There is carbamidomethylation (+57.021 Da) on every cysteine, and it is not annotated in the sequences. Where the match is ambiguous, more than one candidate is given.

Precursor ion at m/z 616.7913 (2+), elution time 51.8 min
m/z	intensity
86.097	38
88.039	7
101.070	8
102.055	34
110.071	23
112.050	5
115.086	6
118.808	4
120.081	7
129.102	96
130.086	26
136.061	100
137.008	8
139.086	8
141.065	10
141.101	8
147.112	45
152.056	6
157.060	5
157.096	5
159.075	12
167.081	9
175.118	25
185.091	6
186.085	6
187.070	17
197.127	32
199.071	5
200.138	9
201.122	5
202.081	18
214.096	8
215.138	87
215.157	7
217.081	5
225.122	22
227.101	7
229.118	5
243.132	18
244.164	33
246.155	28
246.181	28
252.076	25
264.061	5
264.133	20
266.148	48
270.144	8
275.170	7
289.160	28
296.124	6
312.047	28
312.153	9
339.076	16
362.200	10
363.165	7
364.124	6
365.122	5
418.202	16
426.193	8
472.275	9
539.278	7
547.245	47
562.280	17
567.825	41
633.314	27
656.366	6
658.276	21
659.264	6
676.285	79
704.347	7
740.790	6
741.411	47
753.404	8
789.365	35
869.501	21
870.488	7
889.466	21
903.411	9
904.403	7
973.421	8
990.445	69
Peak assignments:
86.10 imm. L/I
102.06 a1
175.12 y1
215.14 a2
225.12 b2-18
243.13 b2
289.16 y2
312.15 b3-18
418.20 y3
426.19 b4-18
539.28 b5-18
547.25 y4
658.28 y5-18
659.26 y5-17
676.29 y5
789.37 y6
903.41 y7
973.42 y8-17
990.45 y8
Possible sequences:
1. ELSNLEEENR, 0.99
Mods: none; Formula: C49H81N15O22; Theoretical neutral mass: 1231.5681 Da; Precursor error: -0.0 ppm; Backbone bonds with an ion: 8 of 9

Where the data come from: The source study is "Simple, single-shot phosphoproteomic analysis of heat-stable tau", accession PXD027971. The study covers Macaca mulatta and Rattus norvegicus. Conditions of this sample: material: dorsolateral prefrontal cortex; time: 19.5 years of age; age group: aged, low tau phosphorylation; extract: heat-stable fraction, TiO2 phosphopeptide enrichment. Cleavage enzyme: trypsin. Source instrument: Q Exactive.